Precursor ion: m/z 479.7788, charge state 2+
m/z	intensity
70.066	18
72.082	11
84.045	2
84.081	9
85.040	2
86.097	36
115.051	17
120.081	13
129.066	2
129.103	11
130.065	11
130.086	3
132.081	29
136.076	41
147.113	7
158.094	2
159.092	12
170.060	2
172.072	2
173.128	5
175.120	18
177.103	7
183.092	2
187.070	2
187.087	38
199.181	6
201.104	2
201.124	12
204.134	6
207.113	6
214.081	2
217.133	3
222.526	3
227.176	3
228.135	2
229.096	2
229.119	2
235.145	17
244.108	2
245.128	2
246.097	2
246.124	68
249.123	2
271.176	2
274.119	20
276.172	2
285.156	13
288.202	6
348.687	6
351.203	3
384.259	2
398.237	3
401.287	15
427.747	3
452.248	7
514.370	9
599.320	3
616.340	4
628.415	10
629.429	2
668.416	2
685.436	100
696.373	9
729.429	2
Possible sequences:
1. SWGNIIIR - 0.99
Monoisotopic mass: 957.5396 Da
Share of listed intensity explained: 50%
Bonds covered: 6 of 7
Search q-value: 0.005
Measured neutral mass: 957.543 Da
Peptide ends: one end was not made by the enzyme
Peak annotations: 685.44 is y6 | 246.12 is a2 | 86.10 is imm(L/I) | 274.12 is b2 | 175.12 is y1 | 401.29 is y3 | 285.16 is internal GNI | 159.09 is imm(W) | 628.42 is y5 | 514.37 is y4 | 288.20 is y2 | 199.18 is internal II-CO | 398.24 is internal GNII | 427.75 is y7-NH3 2+ | 227.18 is internal II | 271.18 is y2-NH3 | 172.07 is internal GN | 244.11 is internal WG | 228.14 is internal NI | 384.26 is y3-NH3 | 668.42 is y6-NH3 | 158.09 is y1-NH3

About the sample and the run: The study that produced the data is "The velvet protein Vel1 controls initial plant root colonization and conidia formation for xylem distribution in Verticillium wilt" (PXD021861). Derived from Verticillium dahliae JR2. Mycelium grown 72 h in potato dextrose medium; lysate GFP-Trap pull-down, glycine elution, chloroform-methanol precipitation, RapiGest, trypsin digestion, StageTip cleanup; nanoLC on PepMap C18 50 cm column, Q Exactive HF, HCD, label-free quantification. Sample conditions: strain: JR2; material: mycelium; medium: potato dextrose medium; time: 72 h growth; extract: GFP-Trap affinity pull-down. The proteins underwent trypsin digestion. Recorded on Q Exactive HF. Where isotope peaks gave a fragment's charge, it was converted to its singly charged m/z.